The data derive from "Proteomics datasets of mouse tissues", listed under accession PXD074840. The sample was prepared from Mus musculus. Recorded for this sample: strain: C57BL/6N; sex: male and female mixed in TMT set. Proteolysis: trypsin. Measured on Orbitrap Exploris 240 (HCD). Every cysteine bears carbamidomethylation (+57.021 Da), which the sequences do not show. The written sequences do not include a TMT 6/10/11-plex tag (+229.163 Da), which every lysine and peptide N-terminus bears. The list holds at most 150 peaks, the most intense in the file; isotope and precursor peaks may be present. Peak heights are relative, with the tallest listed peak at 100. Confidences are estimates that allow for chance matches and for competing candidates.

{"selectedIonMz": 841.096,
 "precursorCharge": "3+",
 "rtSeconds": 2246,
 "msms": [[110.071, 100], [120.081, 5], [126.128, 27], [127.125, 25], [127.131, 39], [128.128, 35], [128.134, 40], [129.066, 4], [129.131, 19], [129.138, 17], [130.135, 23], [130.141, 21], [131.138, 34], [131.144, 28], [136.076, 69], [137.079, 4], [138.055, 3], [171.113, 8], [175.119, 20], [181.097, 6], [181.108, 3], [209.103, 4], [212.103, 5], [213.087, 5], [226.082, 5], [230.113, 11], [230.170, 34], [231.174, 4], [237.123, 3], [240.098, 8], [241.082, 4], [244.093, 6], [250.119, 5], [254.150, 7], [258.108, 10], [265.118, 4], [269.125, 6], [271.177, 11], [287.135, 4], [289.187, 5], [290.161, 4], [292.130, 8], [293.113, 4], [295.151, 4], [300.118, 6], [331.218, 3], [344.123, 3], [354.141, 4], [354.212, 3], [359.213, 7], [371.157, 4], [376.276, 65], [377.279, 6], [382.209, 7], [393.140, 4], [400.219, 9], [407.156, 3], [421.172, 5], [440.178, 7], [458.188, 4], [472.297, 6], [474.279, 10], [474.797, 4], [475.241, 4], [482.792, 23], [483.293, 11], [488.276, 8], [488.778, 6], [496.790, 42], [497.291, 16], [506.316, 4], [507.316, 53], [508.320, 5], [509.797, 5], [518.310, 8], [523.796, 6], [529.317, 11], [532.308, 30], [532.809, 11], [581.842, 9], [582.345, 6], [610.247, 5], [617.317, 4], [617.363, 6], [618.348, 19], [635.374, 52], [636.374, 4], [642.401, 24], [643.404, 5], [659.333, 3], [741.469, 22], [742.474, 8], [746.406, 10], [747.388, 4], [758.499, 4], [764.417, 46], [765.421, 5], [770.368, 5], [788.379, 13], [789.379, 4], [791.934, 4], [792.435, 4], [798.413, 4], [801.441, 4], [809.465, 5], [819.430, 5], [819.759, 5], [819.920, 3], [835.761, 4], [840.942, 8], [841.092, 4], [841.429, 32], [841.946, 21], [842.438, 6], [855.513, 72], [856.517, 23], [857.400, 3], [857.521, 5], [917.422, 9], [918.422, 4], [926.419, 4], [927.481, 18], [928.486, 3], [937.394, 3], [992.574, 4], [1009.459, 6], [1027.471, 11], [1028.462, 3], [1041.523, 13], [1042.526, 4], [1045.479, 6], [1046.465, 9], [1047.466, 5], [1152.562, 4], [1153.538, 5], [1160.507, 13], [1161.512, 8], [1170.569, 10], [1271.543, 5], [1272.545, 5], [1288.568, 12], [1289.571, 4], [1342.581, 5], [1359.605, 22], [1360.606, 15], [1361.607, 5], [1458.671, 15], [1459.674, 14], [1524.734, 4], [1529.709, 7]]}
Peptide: ELGLVNHAVAQNEEGNAAYHR, probability 0.99
Modifications: only the fixed ones
Calculated mass: 2520.2672 Da
Source protein: Enoyl-CoA hydratase domain-containing protein 2, mitochondrial (Echdc2, Q3TLP5)
Precursor neutral mass: 2520.266 Da
Stretches of unproven order: G15-N16, Y19-H20
Labelled peaks:
m/z 110.071: immonium H
m/z 126.128: reporter ion
m/z 127.125: reporter ion
m/z 127.131: reporter ion
m/z 128.128: reporter ion
m/z 128.134: reporter ion
m/z 129.131: reporter ion
m/z 129.138: reporter ion
m/z 130.135: reporter ion
m/z 130.141: reporter ion
m/z 131.138: reporter ion
m/z 131.144: reporter ion
m/z 136.076: immonium Y
m/z 137.079: immonium Y M+1
m/z 171.113: internal LG
m/z 175.119: y1
m/z 181.108: internal HA-CO
m/z 209.103: internal HA
m/z 226.082: internal NE-H2O
m/z 230.170: whole tag
m/z 231.174: whole tag M+1
m/z 244.093: internal NE
m/z 295.151: y2-NH3
m/z 331.218: a1
m/z 359.213: b1
m/z 472.297: b2
m/z 475.241: y3
m/z 488.276: b7-NH3++
m/z 488.778: b7-NH3++ M+1
m/z 496.790: b7++
m/z 497.291: b7++ M+1
m/z 523.796: b8-NH3++
m/z 529.317: b3
m/z 532.308: b8++
m/z 532.809: b8++ M+1
m/z 581.842: b9++
m/z 582.345: b9++ M+1
m/z 617.317: y5
m/z 617.363: b10++
m/z 642.401: b4
m/z 643.404: b4 M+1
m/z 741.469: b5
m/z 742.474: b5 M+1
m/z 788.379: y7
m/z 789.379: y7 M+1
m/z 841.092: prec+++
m/z 855.513: b6
m/z 856.517: b6 M+1
m/z 857.521: b6 M+2
m/z 917.422: y8
m/z 918.422: y8 M+1
m/z 992.574: b7
m/z 1028.462: y9-H2O
m/z 1046.465: y9
m/z 1047.466: y9 M+1
m/z 1160.507: y10
m/z 1161.512: y10 M+1
m/z 1271.543: y11-NH3
m/z 1272.545: y11-NH3 M+1
m/z 1288.568: y11
m/z 1289.571: y11 M+1
m/z 1342.581: y12-NH3
m/z 1359.605: y12
m/z 1360.606: y12 M+1
m/z 1361.607: y12 M+2
m/z 1458.671: y13
m/z 1459.674: y13 M+1
m/z 1529.709: y14